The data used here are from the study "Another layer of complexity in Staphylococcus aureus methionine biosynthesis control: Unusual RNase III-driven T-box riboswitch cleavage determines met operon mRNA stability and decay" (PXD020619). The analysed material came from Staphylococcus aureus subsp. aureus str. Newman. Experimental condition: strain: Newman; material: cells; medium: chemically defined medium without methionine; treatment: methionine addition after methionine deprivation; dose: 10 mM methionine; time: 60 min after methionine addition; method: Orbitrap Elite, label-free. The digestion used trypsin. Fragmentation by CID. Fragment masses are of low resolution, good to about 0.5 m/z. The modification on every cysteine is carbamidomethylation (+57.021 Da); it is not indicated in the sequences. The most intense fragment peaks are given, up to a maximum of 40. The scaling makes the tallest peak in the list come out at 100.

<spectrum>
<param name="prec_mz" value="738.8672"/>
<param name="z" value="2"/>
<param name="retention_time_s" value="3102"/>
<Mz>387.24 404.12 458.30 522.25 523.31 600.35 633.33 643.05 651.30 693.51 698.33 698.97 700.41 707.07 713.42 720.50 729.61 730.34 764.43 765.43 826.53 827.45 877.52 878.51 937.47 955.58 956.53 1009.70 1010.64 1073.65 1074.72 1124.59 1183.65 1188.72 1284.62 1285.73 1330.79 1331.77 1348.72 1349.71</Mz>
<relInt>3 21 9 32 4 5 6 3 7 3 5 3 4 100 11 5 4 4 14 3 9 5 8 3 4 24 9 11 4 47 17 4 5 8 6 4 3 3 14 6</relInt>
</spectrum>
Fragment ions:
mz,ion
387.24,b3-NH3
404.12,b3
522.25,y4
523.31,y4 isotope
600.35,b5
633.33,y5-H2O
651.30,y5
713.42,b6
764.43,y6
765.43,y6 isotope
826.53,b7
827.45,b7 isotope
877.52,y7
878.51,y7 isotope
937.47,b8-H2O
955.58,b8
956.53,b8 isotope
1073.65,y9
1074.72,y9 isotope
1183.65,b10
1188.72,y10
1331.77,y11-NH3
1348.72,y11
1349.71,y11 isotope
Suggested sequence: KCDPVILEPMM[Oxidation]K, 75%; or KCDPVILEPM[Oxidation]MK, 20%
These differ only in where the modification sits.
Protein: Elongation factor G (fusA, A6QEJ9)
Location: 595-606
Observed mass: 1475.720 Da